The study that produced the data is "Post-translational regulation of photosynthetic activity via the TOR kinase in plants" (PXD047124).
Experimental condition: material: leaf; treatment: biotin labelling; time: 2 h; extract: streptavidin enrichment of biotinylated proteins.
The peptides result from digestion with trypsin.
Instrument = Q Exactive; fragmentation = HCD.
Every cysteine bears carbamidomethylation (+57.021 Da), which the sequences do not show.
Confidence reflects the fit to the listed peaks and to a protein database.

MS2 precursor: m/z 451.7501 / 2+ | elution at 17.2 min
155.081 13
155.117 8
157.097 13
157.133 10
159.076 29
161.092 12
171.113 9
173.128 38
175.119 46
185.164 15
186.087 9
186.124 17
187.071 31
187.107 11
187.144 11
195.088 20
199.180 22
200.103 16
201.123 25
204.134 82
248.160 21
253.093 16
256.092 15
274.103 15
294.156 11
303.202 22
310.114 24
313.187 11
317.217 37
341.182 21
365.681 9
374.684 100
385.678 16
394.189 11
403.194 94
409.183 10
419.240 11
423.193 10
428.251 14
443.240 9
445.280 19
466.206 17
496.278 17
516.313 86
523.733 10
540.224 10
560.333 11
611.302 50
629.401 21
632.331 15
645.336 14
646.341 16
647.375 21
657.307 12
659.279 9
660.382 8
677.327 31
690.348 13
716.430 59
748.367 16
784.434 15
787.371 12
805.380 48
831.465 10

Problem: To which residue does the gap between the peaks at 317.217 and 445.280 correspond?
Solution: The match is glutamine (Q): gap 128.063, residue mass 128.059.

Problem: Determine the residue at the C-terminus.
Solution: Lysine, K.

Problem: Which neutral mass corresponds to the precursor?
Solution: 901.486 Da, obtained as 2 × (m/z − 1.00728).

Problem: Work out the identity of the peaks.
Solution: 204.134 = y2 +GK | 317.217 = y3 +L | 445.280 = y4 +Q | 516.313 = y5 +A | 629.401 = y6 +L | 716.430 = y7 +S | 831.465 = y8 +N(deam) | 187.071 = b2 +AN(deam) | 274.103 = b3 +S | 186.124 = y2-H2O | 187.107 = y2-NH3 | 428.251 = y4-NH3 | 256.092 = b3-H2O | 159.076 = a2 | 443.240 = p-NH3 2+ | 313.187 = int. LAQ

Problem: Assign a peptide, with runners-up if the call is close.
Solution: AN(deam)SLAQLGK
Posterior probability: 99%

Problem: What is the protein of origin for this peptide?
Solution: Fructose-bisphosphate aldolase (LOC104217906, A0A1U7VNL8, Nicotiana sylvestris), residues 369 to 377; the same sequence is also encoded elsewhere (other genes: 12).

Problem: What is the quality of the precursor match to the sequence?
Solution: Calc. m/z 451.7507, error -1.4 ppm.

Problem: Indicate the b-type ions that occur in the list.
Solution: b2 and b3.